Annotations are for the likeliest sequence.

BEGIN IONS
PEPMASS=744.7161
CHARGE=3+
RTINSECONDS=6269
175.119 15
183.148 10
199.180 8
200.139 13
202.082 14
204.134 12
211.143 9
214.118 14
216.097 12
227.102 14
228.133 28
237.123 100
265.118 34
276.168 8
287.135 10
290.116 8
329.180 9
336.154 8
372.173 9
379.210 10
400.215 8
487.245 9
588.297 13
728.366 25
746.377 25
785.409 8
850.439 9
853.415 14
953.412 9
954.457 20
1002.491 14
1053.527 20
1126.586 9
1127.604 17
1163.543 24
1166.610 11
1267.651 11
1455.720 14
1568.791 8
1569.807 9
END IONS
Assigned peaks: y2 +GK = 204.134, y5 +GPE = 487.245, y6 +T = 588.297, y8 +HQ = 853.415, y9 +T = 954.457, y10 +V = 1053.527, y11 +L = 1166.610, y12 +T = 1267.651, y14 +GM = 1455.720, y14++ = 728.366, y15 +L = 1568.791, b2 +TY = 265.118, b3 +A = 336.154, a2 = 237.123, internal NI-CO = 200.139, internal TN = 216.097, internal PE = 227.102, internal NI = 228.133, internal ATN = 287.135, internal GMT = 290.116, internal TNI = 329.180, internal ATNI = 400.215, y15 13C = 1569.807
Match: TYATNILGMTLVTHQTGPEGK (confidence 99%)
Chemical formula: C97H158N26O32S
Calculated monoisotopic mass: 2231.1256 Da
Precursor mass error: +0.4 ppm
Intensity explained: 66%
Bond coverage: 12 of 20
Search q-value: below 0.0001
From protein: Succinate--CoA ligase [ADP-forming] subunit beta (sucC, Q1LR71)
Residues: 71-91
Precursor neutral mass: 2231.126 Da

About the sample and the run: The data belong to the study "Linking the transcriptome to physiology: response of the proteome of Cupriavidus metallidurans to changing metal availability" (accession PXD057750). Biological source: Cupriavidus metallidurans CH34. Recorded for this sample: medium: Tris-buffered mineral salt medium with sodium gluconate. For digestion, trypsin was used. Instrument: Orbitrap Exploris 480, HCD.